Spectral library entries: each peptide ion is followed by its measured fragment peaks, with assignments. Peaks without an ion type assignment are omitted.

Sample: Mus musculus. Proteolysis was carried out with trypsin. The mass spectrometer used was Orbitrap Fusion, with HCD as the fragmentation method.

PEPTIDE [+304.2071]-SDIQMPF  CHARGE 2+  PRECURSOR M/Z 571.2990
101.071	105	Q immonium
104.053	208	M immonium
120.081	184	F immonium
166.087	45	y1
263.140	999	y2
305.215	72	whole tag
392.249	64	b1
394.181	42	y3
507.275	734	b2
592.365	121	a3
602.347	47	b3-H2O
620.360	595	b3
720.423	145	a4
748.418	717	b4
851.459	38	a5
879.462	69	b5
Probability: 95%

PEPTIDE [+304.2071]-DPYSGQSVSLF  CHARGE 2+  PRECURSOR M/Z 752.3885
120.081	208	F immonium
136.076	252	Y immonium
166.087	121	y1
273.121	186	internal SGQ
279.172	112	y2
305.215	269	whole tag
420.244	877	b1
517.298	254	b2
652.365	154	a3
680.360	999	b3
749.381	154	b4-H2O
767.391	377	b4
824.415	183	b5
952.473	387	b6
1021.496	421	b7-H2O
1039.504	126	b7
1207.595	134	b9-H2O
Probability: 99%

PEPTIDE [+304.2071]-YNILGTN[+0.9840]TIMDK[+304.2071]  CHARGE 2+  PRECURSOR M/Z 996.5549
136.076	111	Y immonium
305.216	318	whole tag
440.285	290	a1
451.321	999	y1
468.280	499	b1
566.349	303	y2
582.323	694	b2
667.411	488	a3
695.406	682	b3
697.390	338	y3
808.491	616	b4
810.477	218	y4
865.516	342	b5
911.523	623	y5
966.561	203	b6
987.547	223	p-H2O^2
1026.549	401	y6
1081.587	482	b7
1127.588	238	y7
1184.616	460	y8
Probability: 99%

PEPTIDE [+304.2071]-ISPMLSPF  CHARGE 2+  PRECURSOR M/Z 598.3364
104.053	46	M immonium
120.081	92	F immonium
166.087	41	y1
263.140	999	y2
305.216	135	whole tag
350.173	49	y3
390.306	139	a1
418.301	463	b1
487.323	103	b2-H2O
505.333	350	b2
705.432	133	a4
733.427	482	b4
818.515	78	a5
846.513	181	b5
905.549	32	a6
915.532	62	b6-H2O
933.545	97	b6
Probability: 99%

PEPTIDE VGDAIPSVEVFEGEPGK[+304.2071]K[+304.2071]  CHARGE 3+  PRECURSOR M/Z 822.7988
102.055	103	E immonium
157.097	242	b2
185.093	234	internal PS
229.119	256	internal VE
244.094	511	internal GDA
266.151	181	internal PSV-H2O
272.125	999	b3
284.161	213	internal PSV
305.215	293	whole tag
315.167	432	a4
343.162	747	b4
357.178	309	internal GDAI
413.204	538	internal PSVE
451.320	406	y1
512.271	238	internal PSVEV
519.354	762	y4^2
612.388	210	y6^2
676.909	189	y7^2
750.442	982	y8^2
799.976	280	y9^2
864.495	417	y10^2
1006.074	768	y13^2
1037.699	814	y4
1352.813	280	y7
1499.865	270	y8
Probability: 99%

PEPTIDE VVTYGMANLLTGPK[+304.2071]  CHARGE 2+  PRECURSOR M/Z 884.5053
104.053	35	M immonium
136.076	103	Y immonium
171.150	121	a2
189.070	81	internal GM
199.144	195	b2
228.135	52	internal NL
282.182	151	b3-H2O
299.173	59	internal ANL
300.193	117	b3
305.215	81	whole tag
317.129	58	internal MAN
322.141	112	internal TYG
352.133	60	internal YGM
421.212	86	internal VTYG
445.246	51	b4-H2O
451.323	293	y1
520.275	61	b5
548.375	773	y2
605.397	912	y3
706.445	999	y4
801.514	96	y5-H2O
819.529	562	y5
931.474	54	b9-H2O
932.613	161	y6
949.484	111	b9
1046.659	154	y7
1117.693	121	y8
Probability: 99%